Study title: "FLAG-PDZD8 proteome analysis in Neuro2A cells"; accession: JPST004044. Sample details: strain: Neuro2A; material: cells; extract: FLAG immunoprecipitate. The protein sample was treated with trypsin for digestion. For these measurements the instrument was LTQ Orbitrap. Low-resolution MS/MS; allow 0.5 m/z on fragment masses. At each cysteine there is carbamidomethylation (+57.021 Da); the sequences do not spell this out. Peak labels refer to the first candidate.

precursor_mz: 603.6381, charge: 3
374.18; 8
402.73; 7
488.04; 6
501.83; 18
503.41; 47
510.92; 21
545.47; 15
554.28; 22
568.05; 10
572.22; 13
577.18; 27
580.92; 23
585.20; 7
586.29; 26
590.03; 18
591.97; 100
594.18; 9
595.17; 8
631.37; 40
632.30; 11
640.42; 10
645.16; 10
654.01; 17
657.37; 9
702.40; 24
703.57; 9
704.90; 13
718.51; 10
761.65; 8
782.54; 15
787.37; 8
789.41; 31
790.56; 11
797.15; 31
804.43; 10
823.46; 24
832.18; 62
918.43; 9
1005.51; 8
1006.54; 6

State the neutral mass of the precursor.
1807.892 Da. Working: subtract the proton mass 1.00728 from the m/z, then multiply by 3.

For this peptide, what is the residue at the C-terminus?
Lysine, K.

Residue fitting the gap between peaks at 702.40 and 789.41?
The interval measures 87.01 and matches serine (S), residue mass 87.03.

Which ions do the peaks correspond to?
374.18  y3 +QVK
631.37  y5 +QE
702.40  y6 +A
789.41  y7 +S
918.43  y8 +E
1005.51  y9 +S
657.37  b6
804.43  b7 +F
402.73  b7(2+)
510.92  b9(2+) +SE
554.28  b10(2+) +S
590.03  b11(2+) +A
654.01  b12(2+) +Q
718.51  b13(2+) +E
782.54  b14(2+) +Q
832.18  b15(2+) +V
640.42  b6-NH3
787.37  b7-NH3
501.83  b9-H2O(2+)
545.47  b10-H2O(2+)
580.92  b11-H2O(2+)
503.41  y9(2+) or y4
632.30  y5 13C
703.57  y6 13C
790.56  y7 13C
1006.54  y9 13C

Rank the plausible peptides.
  QKSEALFSESAQEQVK, probability 0.99

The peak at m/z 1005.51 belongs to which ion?
The ion y9 gives the peak at m/z 1005.51; it corresponds to the last 9 residues (SESAQEQVK), charge 1+.

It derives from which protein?
Probable helicase senataxin (Setx, A2AKX3), residues 690 to 705.